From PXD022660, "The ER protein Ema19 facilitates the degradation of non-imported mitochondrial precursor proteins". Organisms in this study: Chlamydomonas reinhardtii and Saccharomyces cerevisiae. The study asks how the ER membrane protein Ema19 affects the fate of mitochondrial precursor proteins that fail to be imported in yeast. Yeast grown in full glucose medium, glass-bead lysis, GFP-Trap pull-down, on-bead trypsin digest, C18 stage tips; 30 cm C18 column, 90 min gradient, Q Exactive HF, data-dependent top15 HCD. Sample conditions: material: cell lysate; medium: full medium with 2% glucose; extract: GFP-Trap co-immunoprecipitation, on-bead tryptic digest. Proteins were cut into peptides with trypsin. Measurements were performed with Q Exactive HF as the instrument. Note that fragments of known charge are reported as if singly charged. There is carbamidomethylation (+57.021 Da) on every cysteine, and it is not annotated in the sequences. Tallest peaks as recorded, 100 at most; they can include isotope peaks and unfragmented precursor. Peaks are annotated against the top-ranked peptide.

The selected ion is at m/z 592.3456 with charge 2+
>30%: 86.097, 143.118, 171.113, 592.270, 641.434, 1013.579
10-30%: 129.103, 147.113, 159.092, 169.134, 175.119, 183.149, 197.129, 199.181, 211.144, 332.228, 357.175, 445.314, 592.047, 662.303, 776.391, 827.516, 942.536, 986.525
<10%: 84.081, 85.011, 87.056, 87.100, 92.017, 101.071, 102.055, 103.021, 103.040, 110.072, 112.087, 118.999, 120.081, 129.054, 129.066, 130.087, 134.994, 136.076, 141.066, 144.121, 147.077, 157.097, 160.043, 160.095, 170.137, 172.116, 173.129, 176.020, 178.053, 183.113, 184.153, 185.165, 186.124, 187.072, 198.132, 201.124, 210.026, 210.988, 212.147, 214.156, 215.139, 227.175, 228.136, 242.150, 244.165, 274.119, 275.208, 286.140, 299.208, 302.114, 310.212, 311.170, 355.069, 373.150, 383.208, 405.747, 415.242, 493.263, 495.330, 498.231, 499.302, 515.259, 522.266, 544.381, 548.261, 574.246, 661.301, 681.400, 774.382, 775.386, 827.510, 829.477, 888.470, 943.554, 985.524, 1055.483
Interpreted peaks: immonium K-NH3 (84.08); immonium L/I (86.10); immonium L/I M+1 (87.10); y1-H2O (129.10); y1-NH3 (130.09); a2 (143.12); a2 M+1 (144.12); y1 (147.11); immonium W (159.09); immonium W M+1 (160.10); internal PV-CO (169.13); internal PV-CO M+1 (170.14); b2 (171.11); b2 M+1 (172.12); internal GK (186.12); internal AD (187.07); internal PV (197.13); internal PV M+1 (198.13); a3 (214.16); b3 (242.15); internal DW-CO (274.12); y2 (275.21); internal VAD (286.14); internal LGK (299.21); internal DW (302.11); internal PVL (310.21); y3 (332.23); b4 (357.18); internal ADW (373.15); internal WPV (383.21); y7-NH3^2+ (405.75); y4 (445.31); internal PVLGK (495.33); internal DWPV (498.23); y5 (544.38); y6 (641.43); y7 (827.52); y8 (942.54); y9 (1013.58)
Best candidate: AVADWPVLGKK, probability 99%
PTMs: none
Elemental formula: C56H90N14O14
Theoretical neutral mass: 1182.6761 Da
Source protein: Isoleucine--tRNA ligase, cytoplasmic (ILS1, P09436)
Protein's organism: Saccharomyces cerevisiae
Order not fixed by the main ion series: A1-V2